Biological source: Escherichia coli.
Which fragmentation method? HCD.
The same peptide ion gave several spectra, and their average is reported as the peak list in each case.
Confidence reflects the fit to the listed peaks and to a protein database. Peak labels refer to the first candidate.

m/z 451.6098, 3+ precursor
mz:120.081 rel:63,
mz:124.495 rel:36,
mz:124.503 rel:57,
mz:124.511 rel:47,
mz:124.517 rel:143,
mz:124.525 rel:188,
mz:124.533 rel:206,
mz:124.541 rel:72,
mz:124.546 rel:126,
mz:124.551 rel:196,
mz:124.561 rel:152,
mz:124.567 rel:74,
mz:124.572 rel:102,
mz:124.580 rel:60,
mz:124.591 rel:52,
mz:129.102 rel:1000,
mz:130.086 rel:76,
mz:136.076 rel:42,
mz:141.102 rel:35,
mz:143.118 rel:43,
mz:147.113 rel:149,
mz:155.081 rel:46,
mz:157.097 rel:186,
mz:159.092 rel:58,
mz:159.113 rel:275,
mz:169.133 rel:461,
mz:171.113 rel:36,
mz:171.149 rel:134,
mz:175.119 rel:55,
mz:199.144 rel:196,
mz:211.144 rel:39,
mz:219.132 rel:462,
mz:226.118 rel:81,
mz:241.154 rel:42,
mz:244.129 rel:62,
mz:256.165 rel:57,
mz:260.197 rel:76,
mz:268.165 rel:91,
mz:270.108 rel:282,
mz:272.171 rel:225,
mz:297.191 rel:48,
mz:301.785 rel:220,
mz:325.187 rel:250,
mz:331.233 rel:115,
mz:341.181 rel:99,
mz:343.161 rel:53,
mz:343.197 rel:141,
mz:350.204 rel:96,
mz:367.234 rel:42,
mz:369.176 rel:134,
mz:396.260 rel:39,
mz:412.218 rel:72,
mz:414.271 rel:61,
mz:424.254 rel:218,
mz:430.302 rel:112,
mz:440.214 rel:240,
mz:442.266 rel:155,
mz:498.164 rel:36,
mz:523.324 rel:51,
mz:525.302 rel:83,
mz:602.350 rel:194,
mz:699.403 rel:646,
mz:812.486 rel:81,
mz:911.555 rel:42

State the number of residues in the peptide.
Residues: 14.

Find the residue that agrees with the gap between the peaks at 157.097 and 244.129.
Here the gap is 87.032, a match for serine (S) with its residue mass of 87.032.

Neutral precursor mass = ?
1351.808 Da. Working: subtract the proton mass 1.00728 from the m/z, then multiply by 3.

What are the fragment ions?
  147.113 y1 +K
  260.197 y2 +L
  331.233 y3 +A
  430.302 y4 +V
  602.350 y6 +GD
  699.403 y7 +P
  350.204 y7++
  812.486 y8 +L
  911.555 y9 +V
  157.097 b2 +GV
  244.129 b3 +S
  343.197 b4 +V
  442.266 b5 +V
  130.086 y1-NH3
  226.118 b3-H2O
  325.187 b4-H2O
  424.254 b5-H2O
  523.324 b6-H2O
  129.102 a2
  414.271 a5
  143.118 int VA-CO
  155.081 int PG
  171.113 int VA
  171.149 int VV-CO
  199.144 int VV
  211.144 int LP
  268.165 int LPG
  270.108 int PGD
  343.161 int GDVA
  367.234 int VLPG
  369.176 int PGDV
  440.214 int PGDVA

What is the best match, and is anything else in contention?
GVSVVVLPGDVALK
Confidence: confident